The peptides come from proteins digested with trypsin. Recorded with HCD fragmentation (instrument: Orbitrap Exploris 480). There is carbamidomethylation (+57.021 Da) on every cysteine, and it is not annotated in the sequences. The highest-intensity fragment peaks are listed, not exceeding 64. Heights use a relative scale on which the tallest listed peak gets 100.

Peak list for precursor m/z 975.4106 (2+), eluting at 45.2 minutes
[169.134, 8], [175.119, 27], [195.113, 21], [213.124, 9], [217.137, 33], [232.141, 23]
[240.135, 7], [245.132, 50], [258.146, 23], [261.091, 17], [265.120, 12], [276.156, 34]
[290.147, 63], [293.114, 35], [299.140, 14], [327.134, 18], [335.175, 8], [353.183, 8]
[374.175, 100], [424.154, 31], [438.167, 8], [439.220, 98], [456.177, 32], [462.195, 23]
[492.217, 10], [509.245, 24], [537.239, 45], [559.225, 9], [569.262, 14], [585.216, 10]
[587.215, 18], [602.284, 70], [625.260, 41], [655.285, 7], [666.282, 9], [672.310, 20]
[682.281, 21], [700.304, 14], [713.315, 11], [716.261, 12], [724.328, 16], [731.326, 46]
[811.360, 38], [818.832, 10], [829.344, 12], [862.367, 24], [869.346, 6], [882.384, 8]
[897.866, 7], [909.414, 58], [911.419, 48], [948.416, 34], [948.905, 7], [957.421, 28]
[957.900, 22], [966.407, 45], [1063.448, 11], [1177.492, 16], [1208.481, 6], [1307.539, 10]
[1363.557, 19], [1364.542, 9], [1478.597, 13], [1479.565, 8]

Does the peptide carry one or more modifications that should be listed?
Yes, report acetylation on the N-terminus.

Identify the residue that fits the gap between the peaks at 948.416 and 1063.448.
A difference of 115.032 is observed; it matches aspartate (D), residue mass 115.027.

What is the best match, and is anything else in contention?
[Acetyl]-LGTGTDGENDHSVYGDDR
ID confidence: 0.85

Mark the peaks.
175.12 = y1, 290.15 = y2, 462.20 = y4, 625.26 = y5, 724.33 = y6, 811.36 = y7, 948.42 = y8, 1063.45 = y9, 1177.49 = y10, 1363.56 = y12, 682.28 = y12^2, 818.83 = y15^2, 869.35 = y16^2, 897.87 = y17^2, 213.12 = b2, 195.11 = b2-18, 353.18 = b4-18, 569.26 = b6-18, 1208.48 = b12-18, 966.41 = p-18^2

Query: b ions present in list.
b2.

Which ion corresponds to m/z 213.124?
The m/z 213.124 peak is b2, meaning the first 2 residues (LG), charge 1+.

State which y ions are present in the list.
y1, y2, y4, y5, y6, y7, y8, y9, y10, y12, y15, y16 and y17.